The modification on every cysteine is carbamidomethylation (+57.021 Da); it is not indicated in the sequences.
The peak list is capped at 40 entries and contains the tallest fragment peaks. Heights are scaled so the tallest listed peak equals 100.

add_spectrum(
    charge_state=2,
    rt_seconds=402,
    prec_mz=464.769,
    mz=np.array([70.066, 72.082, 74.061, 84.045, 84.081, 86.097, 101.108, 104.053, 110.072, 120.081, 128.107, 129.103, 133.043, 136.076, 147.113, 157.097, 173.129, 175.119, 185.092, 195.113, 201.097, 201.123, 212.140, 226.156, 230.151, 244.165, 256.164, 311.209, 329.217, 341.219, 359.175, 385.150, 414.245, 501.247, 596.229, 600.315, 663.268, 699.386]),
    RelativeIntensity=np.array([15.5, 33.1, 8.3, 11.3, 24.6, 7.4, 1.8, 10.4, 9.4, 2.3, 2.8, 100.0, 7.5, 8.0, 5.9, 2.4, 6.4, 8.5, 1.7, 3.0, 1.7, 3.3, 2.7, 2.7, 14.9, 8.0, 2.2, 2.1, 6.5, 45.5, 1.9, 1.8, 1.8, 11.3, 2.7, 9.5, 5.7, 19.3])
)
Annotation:
imm P 70.066
imm V 72.082
a1+ 74.061
imm K-NH3 84.081
imm K 101.108
y1-H2O+ 129.103
imm C(cam) 133.043
y1+ 147.113
internal PP 195.113
b2-H2O+ 212.140
y2-H2O+ 226.156
b2+ 230.151
y2+ 244.165
b3-H2O+ 311.209
b3+ 329.217
y3+ 341.219
internal VVC 359.175
y7++ 414.245
y4+ 501.247
y5+ 600.315
y6+ 699.386
Peptide candidates:
* TKVVCPPK [confident, 99%]
Modifications: only the fixed ones | Molecular formula: C41H73N11O11S | Bond coverage: 7 of 7 | Protein: Cation-independent mannose-6-phosphate receptor (Igf2r, Q07113) | Location: 1976-1983 | Protein's organism: Mus musculus | Order not fixed by the main ion series: none

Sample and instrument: The sample comes from Mus musculus. Conditions of this sample: strain: GAN-KP gastric cancer cells; material: extracellular vesicles from conditioned medium. Protein digestion was performed with trypsin. The mass spectrometer was Q Exactive.